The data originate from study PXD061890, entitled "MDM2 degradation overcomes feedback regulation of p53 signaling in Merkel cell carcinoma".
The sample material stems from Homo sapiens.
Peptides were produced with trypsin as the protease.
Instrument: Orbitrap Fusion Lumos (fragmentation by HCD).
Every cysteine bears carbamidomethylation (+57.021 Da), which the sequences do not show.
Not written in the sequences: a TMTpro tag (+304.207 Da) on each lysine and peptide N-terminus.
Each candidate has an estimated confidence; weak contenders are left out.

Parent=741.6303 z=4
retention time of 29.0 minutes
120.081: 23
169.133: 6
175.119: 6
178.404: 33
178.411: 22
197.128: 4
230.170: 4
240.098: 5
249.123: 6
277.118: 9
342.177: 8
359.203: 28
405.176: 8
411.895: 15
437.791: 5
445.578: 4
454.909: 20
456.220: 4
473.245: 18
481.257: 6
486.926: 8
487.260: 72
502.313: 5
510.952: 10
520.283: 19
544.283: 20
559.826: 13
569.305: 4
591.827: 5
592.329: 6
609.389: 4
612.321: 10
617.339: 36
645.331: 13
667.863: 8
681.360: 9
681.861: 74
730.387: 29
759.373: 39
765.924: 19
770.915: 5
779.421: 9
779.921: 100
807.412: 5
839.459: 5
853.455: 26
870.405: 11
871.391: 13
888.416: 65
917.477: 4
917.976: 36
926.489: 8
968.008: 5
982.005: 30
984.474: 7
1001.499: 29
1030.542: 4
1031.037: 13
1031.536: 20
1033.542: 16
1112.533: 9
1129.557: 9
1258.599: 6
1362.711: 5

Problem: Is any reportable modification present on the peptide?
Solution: No, none to report.

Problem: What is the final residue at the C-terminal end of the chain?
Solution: It is arginine (R).

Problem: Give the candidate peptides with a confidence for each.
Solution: KHEDDEPVFEQIENTANPSR
Match confidence: 0.99

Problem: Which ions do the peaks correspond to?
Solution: 120.081 (Imm-F), 169.133 (PV-CO internal), 175.119 (y(1)), 197.128 (PV internal), 249.123 (FE-CO internal), 277.118 (FE internal), 342.177 (y(3)-NH3), 359.203 (y(3)), 405.176 (FEQ internal), 411.895 (b(5)+++), 437.791 (b(2)++), 454.909 (b(6)+++), 456.220 (y(4)-NH3), 473.245 (y(4)), 487.260 (b(7)+++), 502.313 (b(3)++), 520.283 (b(8)+++), 544.283 (y(5)), 559.826 (b(4)++), 569.305 (b(9)+++), 612.321 (b(10)+++), 617.339 (b(5)++), 645.331 (y(6)), 681.861 (b(6)++), 730.387 (b(7)++), 759.373 (y(7)), 770.915 (b(8)-H2O++), 779.921 (b(8)++), 807.412 (b(15)+++), 853.455 (b(9)++), 870.405 (y(8)-H2O), 871.391 (y(8)-NH3), 888.416 (y(8)), 917.976 (b(10)++), 982.005 (b(11)++), 984.474 (y(9)-NH3), 1001.499 (y(9)), 1112.533 (y(10)-NH3), 1129.557 (y(10)), 1258.599 (y(11)), 1362.711 (b(6))

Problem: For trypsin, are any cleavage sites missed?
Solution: 1 found, after K1.

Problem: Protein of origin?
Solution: Zinc finger MYM-type protein 2 (ZMYM2, Q9UBW7), residues 1282 to 1301.

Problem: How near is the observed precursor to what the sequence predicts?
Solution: The m/z calculates to 741.6302, so the error is +0.1 ppm.